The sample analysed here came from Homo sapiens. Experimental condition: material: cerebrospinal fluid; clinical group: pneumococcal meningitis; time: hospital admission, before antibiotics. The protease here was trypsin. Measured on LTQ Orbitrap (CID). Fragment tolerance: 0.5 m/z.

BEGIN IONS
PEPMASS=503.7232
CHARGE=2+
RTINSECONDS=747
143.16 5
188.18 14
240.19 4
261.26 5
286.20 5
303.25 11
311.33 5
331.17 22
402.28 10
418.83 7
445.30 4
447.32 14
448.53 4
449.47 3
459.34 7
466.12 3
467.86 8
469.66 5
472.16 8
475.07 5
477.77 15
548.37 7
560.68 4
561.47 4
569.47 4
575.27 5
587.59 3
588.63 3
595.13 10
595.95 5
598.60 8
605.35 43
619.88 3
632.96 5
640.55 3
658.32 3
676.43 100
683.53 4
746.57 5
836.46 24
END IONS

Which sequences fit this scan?
(+57.02)-LC(+57.02)AGTGENK
Estimated confidence: high, 85%

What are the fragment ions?
y2 = 261.26 | y4 = 447.32 | y5 = 548.37 | y6 = 605.35 | y7 = 676.43 | y8 = 836.46 | y8++ = 418.83 | b2 = 331.17 | b3 = 402.28 | b4 = 459.34 | y7-H2O = 658.32 | a1 = 143.16 | a2 = 303.25

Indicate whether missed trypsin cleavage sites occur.
Count: 0.